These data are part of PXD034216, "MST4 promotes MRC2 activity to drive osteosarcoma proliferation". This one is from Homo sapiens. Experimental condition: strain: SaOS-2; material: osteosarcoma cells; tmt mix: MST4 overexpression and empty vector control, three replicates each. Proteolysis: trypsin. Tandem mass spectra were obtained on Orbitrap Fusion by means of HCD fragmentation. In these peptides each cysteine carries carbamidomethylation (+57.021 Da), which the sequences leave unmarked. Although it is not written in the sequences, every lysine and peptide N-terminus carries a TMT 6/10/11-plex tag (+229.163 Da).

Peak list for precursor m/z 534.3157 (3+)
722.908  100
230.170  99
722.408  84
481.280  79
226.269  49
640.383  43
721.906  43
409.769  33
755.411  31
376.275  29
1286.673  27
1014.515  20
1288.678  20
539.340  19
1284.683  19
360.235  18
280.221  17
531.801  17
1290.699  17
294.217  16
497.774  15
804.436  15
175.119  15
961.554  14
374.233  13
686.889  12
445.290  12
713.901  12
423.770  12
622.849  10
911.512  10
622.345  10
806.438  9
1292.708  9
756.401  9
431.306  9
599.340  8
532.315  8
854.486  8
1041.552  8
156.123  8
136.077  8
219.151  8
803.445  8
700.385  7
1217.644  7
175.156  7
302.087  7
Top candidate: KCVDTYK - firm
Modifications: only the fixed ones; Formula: C63[13C]12H124N13[15N]3O19S; Monoisotopic mass: 1599.9263 Da; Error: -0.6 ppm; Bonds covered: 6 of 6; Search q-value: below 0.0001; Protein match: mRNA turnover protein 4 homolog (MRTO4, Q9UKD2); Residues: 32-38; Protein's organism: Homo sapiens; Neutral mass: 1599.925 Da
Ion assignments:
722.908  100 [unknown]
230.170  99 [whole tag]
722.408  84 [unknown]
481.280  79 [b4^2]
226.269  49 [unknown]
640.383  43 [y3]
721.906  43 [unknown]
409.769  33 [unknown]
755.411  31 [y4]
376.275  29 [y1]
1286.673  27 [unknown]
1014.515  20 [y6]
1288.678  20 [unknown]
539.340  19 [y2]
1284.683  19 [unknown]
360.235  18 [unknown]
280.221  17 [unknown]
531.801  17 [b5^2]
1290.699  17 [unknown]
294.217  16 [b1^2]
497.774  15 [unknown]
804.436  15 [unknown]
175.119  15 [unknown]
961.554  14 [b4]
374.233  13 [b2^2]
686.889  12 [unknown]
445.290  12 [unknown]
713.901  12 [unknown]
423.770  12 [b3^2]
622.849  10 [unknown]
911.512  10 [unknown]
622.345  10 [unknown]
806.438  9 [unknown]
1292.708  9 [unknown]
756.401  9 [unknown]
431.306  9 [unknown]
599.340  8 [unknown]
532.315  8 [unknown]
854.486  8 [y5]
1041.552  8 [unknown]
156.123  8 [unknown]
136.077  8 [imm(Y)]
219.151  8 [unknown]
803.445  8 [unknown]
700.385  7 [unknown]
1217.644  7 [unknown]
175.156  7 [unknown]
302.087  7 [unknown]